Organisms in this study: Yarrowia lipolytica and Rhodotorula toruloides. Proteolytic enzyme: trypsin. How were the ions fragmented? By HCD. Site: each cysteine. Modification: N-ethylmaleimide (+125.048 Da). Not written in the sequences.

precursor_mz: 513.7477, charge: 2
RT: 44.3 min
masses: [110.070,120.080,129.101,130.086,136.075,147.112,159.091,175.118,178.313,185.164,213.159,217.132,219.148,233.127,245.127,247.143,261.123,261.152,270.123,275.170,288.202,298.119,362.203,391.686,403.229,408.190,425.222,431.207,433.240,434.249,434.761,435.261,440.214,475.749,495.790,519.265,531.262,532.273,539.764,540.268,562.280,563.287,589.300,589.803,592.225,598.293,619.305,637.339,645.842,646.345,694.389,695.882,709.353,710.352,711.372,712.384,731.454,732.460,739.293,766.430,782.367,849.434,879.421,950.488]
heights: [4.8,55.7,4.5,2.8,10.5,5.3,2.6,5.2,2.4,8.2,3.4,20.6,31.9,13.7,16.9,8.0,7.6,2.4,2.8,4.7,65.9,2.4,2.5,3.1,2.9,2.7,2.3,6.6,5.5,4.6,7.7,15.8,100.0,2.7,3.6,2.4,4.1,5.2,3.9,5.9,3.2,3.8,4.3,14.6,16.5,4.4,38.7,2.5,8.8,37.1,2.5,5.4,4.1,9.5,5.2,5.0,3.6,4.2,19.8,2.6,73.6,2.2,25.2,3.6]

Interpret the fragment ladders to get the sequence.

The precursor has m/z 513.7477 and charge 2+, which gives a neutral mass of 1025.481 Da.

Take water plus a proton (19.018) as the start and read the y series from the C-terminus:
y1 175.118: +156.100 = R
y2 288.202: +113.084 = L/I
y3 403.229: +115.027 = D
y4 532.273: +129.044 = E
y5 619.305: +87.032 = S
y6 782.367: +163.062 = Y
y7 879.421: +97.054 = P
Remainder from the last y ion to MH+: 147.07 = F

b ladder, starting at 1.007 for a proton, read from the N-terminus:
b2 245.127: +244.120 = tentatively F + P, or L/I + M, order unknown
b3 408.190: +163.063 = Y
b ion 739.293: +331.103 = residues not identified by this step
The last b ion falls 269.18 short of MH+ minus water, which corresponds to tentatively L/I + R, order unknown

matched_peptide = FPYSEDIR; calculated_mass = 1025.482 Da. The masses do not tell L from I, so that choice is not read from the ladders.

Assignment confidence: 0.99
Ions assigned:
120.08	Imm-F
136.08	Imm-Y
175.12	y_1
217.13	a_2
233.13	internal-PY-CO
245.13	b_2
261.12	internal-PY
288.20	y_2
391.69	y_6²⁺
403.23	y_3
408.19	b_3
431.21	y_7-H2O²⁺
440.21	y_7²⁺
532.27	y_4
592.23	internal-PYSED
619.31	y_5
739.29	b_6
782.37	y_6
879.42	y_7
Likely co-fragmented peptide: EWFEATGGK, 2+, precursor 512.74. Ions: y_1 147.11, y_4 362.20, y_5 433.24, y_6 562.28, y_7 709.35